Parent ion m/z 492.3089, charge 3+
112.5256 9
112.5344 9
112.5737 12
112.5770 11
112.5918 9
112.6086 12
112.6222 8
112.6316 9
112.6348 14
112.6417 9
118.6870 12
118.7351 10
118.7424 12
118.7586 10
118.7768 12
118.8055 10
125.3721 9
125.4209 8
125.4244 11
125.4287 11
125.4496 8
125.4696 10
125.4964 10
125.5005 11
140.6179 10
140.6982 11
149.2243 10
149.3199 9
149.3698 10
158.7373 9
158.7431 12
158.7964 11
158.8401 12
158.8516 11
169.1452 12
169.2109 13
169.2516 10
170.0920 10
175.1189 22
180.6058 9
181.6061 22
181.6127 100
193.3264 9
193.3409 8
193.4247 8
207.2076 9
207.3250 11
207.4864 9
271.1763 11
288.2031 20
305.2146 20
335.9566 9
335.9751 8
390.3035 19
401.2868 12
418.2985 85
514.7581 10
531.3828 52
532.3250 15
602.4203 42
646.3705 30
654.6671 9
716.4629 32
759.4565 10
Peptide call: [TMTpro]-LIANLNMLLR (99%)
PTMs: a TMTpro tag on the N-terminus
Elemental formula: C60[13C]7H120N16[15N]2O16S
Monoisotopic mass: 1473.9026 Da
Precursor error: +1.5 ppm
Matched intensity: 37%
Protein match: Symplekin (SYMPK, Q92797)
Location: 110-119
Measured neutral mass: 1473.905 Da
Explained peaks: 175.1189 y1 | 271.1763 y2-NH3 | 288.2031 y2 | 305.2146 intact tag | 390.3035 a1 | 401.2868 y3 | 418.2985 b1 | 531.3828 b2 | 532.3250 y4 | 602.4203 b3 | 646.3705 y5 | 716.4629 b4 | 759.4565 y6

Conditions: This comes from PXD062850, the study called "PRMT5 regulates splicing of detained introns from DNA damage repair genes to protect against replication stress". The sample material stems from Homo sapiens. Protease: trypsin. The instrument in this experiment was Orbitrap Eclipse; ions were fragmented by HCD.